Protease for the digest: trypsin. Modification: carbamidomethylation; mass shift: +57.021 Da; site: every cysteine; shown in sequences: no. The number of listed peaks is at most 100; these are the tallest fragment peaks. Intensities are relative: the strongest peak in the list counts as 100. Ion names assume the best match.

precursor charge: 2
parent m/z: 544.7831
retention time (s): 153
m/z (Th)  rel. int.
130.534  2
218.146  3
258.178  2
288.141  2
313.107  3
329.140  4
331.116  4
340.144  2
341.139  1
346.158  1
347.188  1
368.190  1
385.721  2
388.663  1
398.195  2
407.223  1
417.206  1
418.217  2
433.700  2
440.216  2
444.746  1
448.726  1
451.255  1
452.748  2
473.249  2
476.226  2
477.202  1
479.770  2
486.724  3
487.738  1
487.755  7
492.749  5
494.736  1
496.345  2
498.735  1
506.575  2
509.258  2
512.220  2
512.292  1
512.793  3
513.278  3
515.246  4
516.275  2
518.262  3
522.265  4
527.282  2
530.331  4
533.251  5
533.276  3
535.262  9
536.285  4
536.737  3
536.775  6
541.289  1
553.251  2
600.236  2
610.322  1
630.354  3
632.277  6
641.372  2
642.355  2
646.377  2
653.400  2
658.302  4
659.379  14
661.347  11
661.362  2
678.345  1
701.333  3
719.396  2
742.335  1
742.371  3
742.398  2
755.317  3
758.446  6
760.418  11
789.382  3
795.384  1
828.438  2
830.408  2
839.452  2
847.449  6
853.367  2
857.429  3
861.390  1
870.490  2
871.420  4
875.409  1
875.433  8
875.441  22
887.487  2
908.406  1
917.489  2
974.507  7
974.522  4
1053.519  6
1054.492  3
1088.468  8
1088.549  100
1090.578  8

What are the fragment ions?
218.146 [y(2) +AK], 347.188 [y(3) +E], 533.251 [y(5) +DA], 661.347 [y(6) +K], 760.418 [y(7) +V], 875.441 [y(8) +D], 974.522 [y(9) +V], 487.755 [y(9)++], 329.140 [b(3) +NVD], 742.371 [b(7)], 871.420 [b(8) +E], 515.246 [y(5)-H2O], 742.398 [y(7)-H2O], 857.429 [y(8)-H2O], 1088.549 [p]

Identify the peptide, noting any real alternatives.
NVDVKDAEAK, firm, 99%